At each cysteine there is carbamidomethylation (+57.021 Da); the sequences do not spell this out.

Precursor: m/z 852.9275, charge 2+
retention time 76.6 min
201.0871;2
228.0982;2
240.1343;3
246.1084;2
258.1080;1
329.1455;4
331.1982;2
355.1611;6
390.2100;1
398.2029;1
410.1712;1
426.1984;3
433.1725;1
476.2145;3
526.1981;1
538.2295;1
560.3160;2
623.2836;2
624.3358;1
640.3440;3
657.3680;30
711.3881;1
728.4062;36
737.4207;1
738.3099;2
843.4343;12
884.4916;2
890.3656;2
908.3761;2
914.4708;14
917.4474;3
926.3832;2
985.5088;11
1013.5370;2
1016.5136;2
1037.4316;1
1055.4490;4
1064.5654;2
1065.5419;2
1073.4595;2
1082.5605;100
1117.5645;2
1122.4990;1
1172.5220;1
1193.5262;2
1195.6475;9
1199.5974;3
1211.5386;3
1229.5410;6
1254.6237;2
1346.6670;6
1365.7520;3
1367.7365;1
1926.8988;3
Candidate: STGIFDAEFLNYLSK (highly likely)
Mods: none; Precursor mass error: -0.1 ppm; Matched intensity: 6%; Bond coverage: 7 of 14; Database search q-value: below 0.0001; Protein match: Nicotinate phosphoribosyltransferase (pncB, A0A0B7H075); Precursor neutral mass: 1703.840 Da; Residues the ladder does not order: S1-G3, D6-A7, N11-K15
Identified fragments: y11+ (1346.6670) | y10+ (1199.5974) | b3-H2O+ (228.0982) | y7+ (884.4916) | b3+ (246.1084) | y8+ (1013.5370) | y5+ (624.3358) | y6+ (737.4207)

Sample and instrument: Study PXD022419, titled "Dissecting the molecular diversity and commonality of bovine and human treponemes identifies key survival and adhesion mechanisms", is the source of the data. Recorded for this sample: organism: Treponema phagedenis; material: cell pellet. Digested with trypsin. Spectra from Q Exactive.